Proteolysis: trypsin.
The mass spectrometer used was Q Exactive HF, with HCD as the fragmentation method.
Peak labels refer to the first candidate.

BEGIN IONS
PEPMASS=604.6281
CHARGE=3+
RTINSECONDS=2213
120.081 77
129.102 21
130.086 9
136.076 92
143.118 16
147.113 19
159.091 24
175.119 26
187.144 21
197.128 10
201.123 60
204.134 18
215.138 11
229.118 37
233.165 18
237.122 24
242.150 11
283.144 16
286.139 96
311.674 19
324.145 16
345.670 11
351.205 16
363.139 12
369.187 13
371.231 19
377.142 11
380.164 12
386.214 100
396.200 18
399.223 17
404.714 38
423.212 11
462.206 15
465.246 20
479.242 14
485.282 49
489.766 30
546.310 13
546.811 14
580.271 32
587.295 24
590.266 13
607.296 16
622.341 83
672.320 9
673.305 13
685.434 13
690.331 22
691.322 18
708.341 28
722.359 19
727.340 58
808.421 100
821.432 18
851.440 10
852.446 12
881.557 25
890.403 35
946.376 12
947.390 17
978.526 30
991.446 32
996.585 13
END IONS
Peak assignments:
120.081 imm F
129.102 y1-H2O
130.086 y1-NH3
136.076 imm Y
147.113 y1
204.134 y2
345.670 b6-H2O 2+
351.205 y3
363.139 b3-NH3
377.142 FDN internal
380.164 b3
462.206 b4-NH3
465.246 y4
479.242 b4
580.271 y5
590.266 b5-NH3
607.296 b5
690.331 b6-H2O
691.322 b6-NH3
708.341 b6
727.340 y6
821.432 b7
890.403 y7
991.446 y8
Top hit: QNHVQTLTYFDNFGK - firm, 99%
Chemical formula: C82H118N22O25 | Monoisotopic mass: 1810.8638 Da | Backbone bonds with an ion: 12 of 14 | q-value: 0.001 | Stretches of unproven order: Q1-H3